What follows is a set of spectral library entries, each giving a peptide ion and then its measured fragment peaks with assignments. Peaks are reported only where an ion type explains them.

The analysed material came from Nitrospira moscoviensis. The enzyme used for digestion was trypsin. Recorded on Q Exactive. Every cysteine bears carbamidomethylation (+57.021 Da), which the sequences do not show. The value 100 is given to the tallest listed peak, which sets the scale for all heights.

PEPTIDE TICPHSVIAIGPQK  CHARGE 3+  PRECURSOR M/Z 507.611
mz:110.071 ab:26 "H immonium"
mz:129.102 ab:16 "y(1)-18"
mz:130.086 ab:5 "y(1)-17"
mz:133.043 ab:10 "C(cam) immonium"
mz:147.112 ab:10 "y(1)"
mz:155.081 ab:3 "internal-GP"
mz:185.164 ab:52 "internal-VI-28"
mz:187.143 ab:100 "a(2)"
mz:207.124 ab:4 "internal-PH-28"
mz:213.159 ab:46 "internal-VI"
mz:215.138 ab:12 "b(2)"
mz:225.097 ab:8 "internal-HS"
mz:226.118 ab:8 "internal-PQ"
mz:235.118 ab:8 "internal-PH"
mz:258.144 ab:4 "y(2)-17"
mz:275.170 ab:3 "y(2)"
mz:283.138 ab:3 "internal-GPQ"
mz:324.165 ab:3 "internal-HSV"
mz:372.223 ab:13 "y(3)"
mz:395.146 ab:5 "internal-CPH"
mz:429.245 ab:27 "y(4)"
mz:437.246 ab:3 "internal-HSVI"
mz:482.178 ab:3 "internal-CPHS"
mz:516.301 ab:9 "y(10)-18^2+"
mz:525.308 ab:13 "y(10)^2+"
mz:542.328 ab:8 "y(5)"
mz:573.831 ab:3 "y(11)^2+"
mz:575.312 ab:30 "b(11)^2+"
mz:613.366 ab:10 "y(6)"
mz:653.843 ab:3 "y(12)^2+"
mz:726.446 ab:7 "y(7)"
mz:825.522 ab:5 "y(8)"
mz:912.547 ab:10 "y(9)"
Match probability: 0.99

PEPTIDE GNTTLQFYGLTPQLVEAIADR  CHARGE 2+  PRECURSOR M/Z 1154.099
mz:172.071 ab:7 "b(2)"
mz:175.118 ab:45 "y(1)"
mz:187.143 ab:6 "internal-TL-28"
mz:201.086 ab:5 "internal-EA"
mz:215.138 ab:7 "internal-TL"
mz:216.097 ab:6 "internal-NT"
mz:226.118 ab:6 "internal-PQ"
mz:242.148 ab:16 "internal-LQ"
mz:255.108 ab:10 "b(3)-18"
mz:273.117 ab:11 "b(3)"
mz:276.134 ab:8 "internal-QF"
mz:290.145 ab:6 "y(2)"
mz:311.135 ab:6 "internal-FY"
mz:343.198 ab:8 "internal-TLQ"
mz:356.155 ab:24 "b(4)-18"
mz:361.181 ab:21 "y(3)"
mz:374.165 ab:5 "b(4)"
mz:438.268 ab:5 "internal-PQLV"
mz:469.235 ab:17 "b(5)-18"
mz:474.268 ab:9 "y(4)"
mz:487.249 ab:5 "b(5)"
mz:545.301 ab:29 "y(5)"
mz:567.309 ab:5 "internal-PQLVE"
mz:597.299 ab:5 "b(6)-18"
mz:638.352 ab:5 "internal-PQLVEA"
mz:674.342 ab:16 "y(6)"
mz:745.352 ab:9 "b(7)-17"
mz:762.375 ab:7 "b(7)"
mz:773.417 ab:12 "y(7)"
mz:1094.584 ab:5 "y(10)-17"
mz:1111.604 ab:100 "y(10)"
mz:1212.653 ab:46 "y(11)"
mz:1325.730 ab:21 "y(12)"
mz:1382.757 ab:88 "y(13)"
mz:1545.821 ab:60 "y(14)"
mz:1692.894 ab:47 "y(15)"
mz:1803.923 ab:11 "y(16)-17"
mz:1820.946 ab:19 "y(16)"
Match probability: 0.99